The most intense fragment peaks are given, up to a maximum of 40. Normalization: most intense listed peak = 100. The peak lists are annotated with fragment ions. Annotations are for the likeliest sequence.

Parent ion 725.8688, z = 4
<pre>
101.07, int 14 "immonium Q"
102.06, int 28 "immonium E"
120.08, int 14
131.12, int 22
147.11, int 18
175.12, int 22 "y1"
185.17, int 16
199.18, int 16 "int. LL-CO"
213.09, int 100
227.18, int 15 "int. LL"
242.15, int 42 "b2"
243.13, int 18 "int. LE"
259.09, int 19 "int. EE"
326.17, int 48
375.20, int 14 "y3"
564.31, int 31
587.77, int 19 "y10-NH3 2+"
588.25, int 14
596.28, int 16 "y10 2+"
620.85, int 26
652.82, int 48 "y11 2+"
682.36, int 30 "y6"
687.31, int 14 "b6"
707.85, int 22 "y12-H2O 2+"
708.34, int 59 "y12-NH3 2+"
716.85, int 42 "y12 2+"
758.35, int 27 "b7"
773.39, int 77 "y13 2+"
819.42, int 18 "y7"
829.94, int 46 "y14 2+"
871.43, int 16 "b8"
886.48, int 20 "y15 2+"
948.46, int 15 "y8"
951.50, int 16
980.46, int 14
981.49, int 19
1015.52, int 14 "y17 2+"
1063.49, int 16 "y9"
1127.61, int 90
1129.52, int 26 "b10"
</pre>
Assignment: LQGEC[+57.0215]VALEELLLQLQDEHGHLAER
Confidence: 99%
Could also be: -
Modifications: carbamidomethylation on C5 | Formula: C124H202N36O42S | Precursor error: -1.3 ppm | Share of listed intensity explained: 62% | Bond coverage: 16 of 24 | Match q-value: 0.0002 | Observed mass: 2899.446 Da | Order not fixed by the main ion series: L1-Q2, G3-V6, G20-L22, A23-E24

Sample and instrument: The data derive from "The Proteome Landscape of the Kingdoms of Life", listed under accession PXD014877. Conditions of this sample: organism: Gallus gallus; fraction: high-pH fraction 7. Protease: trypsin. The measurements used Q Exactive as the mass spectrometer and HCD for fragmentation.